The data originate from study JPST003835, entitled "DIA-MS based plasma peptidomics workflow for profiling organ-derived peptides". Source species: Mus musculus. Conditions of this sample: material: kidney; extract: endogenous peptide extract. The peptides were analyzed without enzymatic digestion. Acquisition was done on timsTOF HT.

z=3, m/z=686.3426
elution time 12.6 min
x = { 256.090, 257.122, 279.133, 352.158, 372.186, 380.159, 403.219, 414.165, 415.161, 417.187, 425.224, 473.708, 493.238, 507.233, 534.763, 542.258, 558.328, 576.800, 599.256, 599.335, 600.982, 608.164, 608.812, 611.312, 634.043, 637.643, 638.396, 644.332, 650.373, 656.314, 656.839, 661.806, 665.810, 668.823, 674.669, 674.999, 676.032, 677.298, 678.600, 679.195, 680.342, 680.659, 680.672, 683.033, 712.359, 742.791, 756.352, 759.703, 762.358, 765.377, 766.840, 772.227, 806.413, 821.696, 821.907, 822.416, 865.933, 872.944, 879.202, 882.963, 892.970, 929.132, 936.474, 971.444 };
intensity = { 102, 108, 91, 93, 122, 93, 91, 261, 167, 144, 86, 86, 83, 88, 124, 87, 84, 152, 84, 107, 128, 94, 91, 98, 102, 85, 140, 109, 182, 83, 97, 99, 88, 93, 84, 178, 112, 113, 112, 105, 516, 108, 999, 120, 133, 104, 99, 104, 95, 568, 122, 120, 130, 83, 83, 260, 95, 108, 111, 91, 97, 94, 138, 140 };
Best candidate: QGAGTLSTDKGESLGIKHEE
Chance of being right: 90%
Mods: none
Chemical formula: C85H141N25O34
Precursor error: -0.6 ppm
Intensity explained: 33%
Bond coverage: 7 of 19
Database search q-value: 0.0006
From protein: Cysteine and glycine-rich protein 1 (Csrp1, P97315)
Position in protein: 75-94
Observed mass: 2056.006 Da
What each peak is:
| m/z | ion |
|---|---|
| 257.122 | b3 |
| 403.219 | internal TLST |
| 414.165 | y3 |
| 542.258 | y4 |
| 680.342 | parent-H2O^3 |
| 680.672 | parent-NH3^3 |
| 712.359 | y6 |
| 765.377 | y14^2 |
| 821.907 | y15^2 |
| 936.474 | y18^2 |